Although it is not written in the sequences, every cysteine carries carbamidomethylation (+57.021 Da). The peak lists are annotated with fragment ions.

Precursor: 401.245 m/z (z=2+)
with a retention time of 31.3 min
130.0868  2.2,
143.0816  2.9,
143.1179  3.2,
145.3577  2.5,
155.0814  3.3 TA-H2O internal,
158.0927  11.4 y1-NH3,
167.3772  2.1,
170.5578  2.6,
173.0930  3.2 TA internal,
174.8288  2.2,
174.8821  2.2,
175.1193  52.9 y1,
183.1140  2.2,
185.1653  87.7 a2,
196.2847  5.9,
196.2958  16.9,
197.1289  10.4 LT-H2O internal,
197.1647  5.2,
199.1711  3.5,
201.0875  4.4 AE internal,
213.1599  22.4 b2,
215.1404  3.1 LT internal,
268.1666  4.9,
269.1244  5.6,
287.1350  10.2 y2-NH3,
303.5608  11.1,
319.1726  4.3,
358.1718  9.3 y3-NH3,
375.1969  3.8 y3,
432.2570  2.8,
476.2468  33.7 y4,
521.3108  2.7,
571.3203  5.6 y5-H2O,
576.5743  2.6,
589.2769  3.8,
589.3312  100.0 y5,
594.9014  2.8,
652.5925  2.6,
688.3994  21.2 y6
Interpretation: IVLTAER
Confidence in the match: almost certain
Explained intensity: 80%; Backbone bonds with an ion: 5 of 6; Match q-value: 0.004; From protein: Collagen alpha-3(VI) chain (COL6A3, A0A5F5PTP6); Location: 1243-1249; Organism: Equus caballus; Measured neutral mass: 800.475 Da

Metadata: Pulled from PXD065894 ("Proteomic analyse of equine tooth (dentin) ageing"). Organism: Equus caballus. Label-free proteomics of equine cheek tooth dentin to find protein changes with ageing and with dental disease (apical infection). Teeth came from three groups of five horses: mature adult, old (healthy, age-matched control for disease) and diseased; this dataset is the dentin part of a four-tissue study. The proteins underwent trypsin digestion. The instrument in this experiment was Q Exactive HF.